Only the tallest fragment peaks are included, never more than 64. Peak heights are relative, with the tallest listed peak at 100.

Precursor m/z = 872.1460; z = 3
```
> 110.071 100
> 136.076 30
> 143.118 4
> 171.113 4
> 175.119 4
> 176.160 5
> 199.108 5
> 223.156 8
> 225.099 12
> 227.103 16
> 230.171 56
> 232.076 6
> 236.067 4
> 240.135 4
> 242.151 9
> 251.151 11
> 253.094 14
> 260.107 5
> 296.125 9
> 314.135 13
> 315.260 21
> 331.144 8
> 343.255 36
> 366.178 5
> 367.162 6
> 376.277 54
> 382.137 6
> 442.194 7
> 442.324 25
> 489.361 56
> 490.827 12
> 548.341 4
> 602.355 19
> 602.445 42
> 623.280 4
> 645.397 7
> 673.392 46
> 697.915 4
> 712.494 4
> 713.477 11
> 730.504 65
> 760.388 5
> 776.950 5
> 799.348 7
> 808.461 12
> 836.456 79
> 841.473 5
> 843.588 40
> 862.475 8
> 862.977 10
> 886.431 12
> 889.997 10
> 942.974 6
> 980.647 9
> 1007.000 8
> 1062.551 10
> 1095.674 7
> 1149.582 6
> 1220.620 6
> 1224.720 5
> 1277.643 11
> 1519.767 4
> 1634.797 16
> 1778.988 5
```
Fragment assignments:
376.277  y1
489.361  y2
602.445  y3
730.504  y4
843.588  y5
980.647  y6
490.827  y6++
1095.674  y7
548.341  y7++
1224.720  y8
697.915  y10++
776.950  y12++
841.473  y13++
1778.988  y14
889.997  y14++
343.255  b1
442.324  b2
602.355  b3
673.392  b4
836.456  b5
1062.551  b7
1149.582  b8
1220.620  b9
1277.643  b10
1519.767  b12
1634.797  b13
886.431  b14++
942.974  b15++
1007.000  b16++
712.494  y4-H2O
713.477  y4-NH3
315.260  a1
645.397  a4
808.461  a5
143.118  int(GL-CO)
171.113  int(GL)
199.108  int(PE-CO)
223.156  int(HL-CO)
225.099  int(DH-CO)
227.103  int(PE)
232.076  int(C[+57.0215]A)
242.151  int(LQ)
251.151  int(HL)
253.094  int(DH)
260.107  int(VC[+57.0215])
296.125  int(PES-H2O)
314.135  int(PES)
331.144  int(VC[+57.0215]A)
366.178  int(DHL)
382.137  int(EDH)
442.194  int(PESAG)
110.071  H immonium
136.076  Y immonium
230.171  cleaved tag
Proposed peptides:
1. [+229.1629]-IVC[+57.0215]AYPESAGLEDHLQIIK[+229.1629] - 99%
PTMs: a TMT 6/10/11-plex tag on the N-terminus, carbamidomethylation on C3 and a TMT 6/10/11-plex tag on K19
Elemental formula: C112[13C]8H194N26[15N]2O34S
Calculated mass: 2613.4242 Da
Precursor error: -3.1 ppm
Organism: Synechococcus elongatus

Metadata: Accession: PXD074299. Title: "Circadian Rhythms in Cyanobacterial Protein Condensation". Sample origin: Synechococcus elongatus PCC 7942 = FACHB-805. Sample details: strain: PCC 7942; time: dawn; extract: soluble supernatant fraction. Protease used: trypsin. Measured on Orbitrap Fusion Lumos (HCD).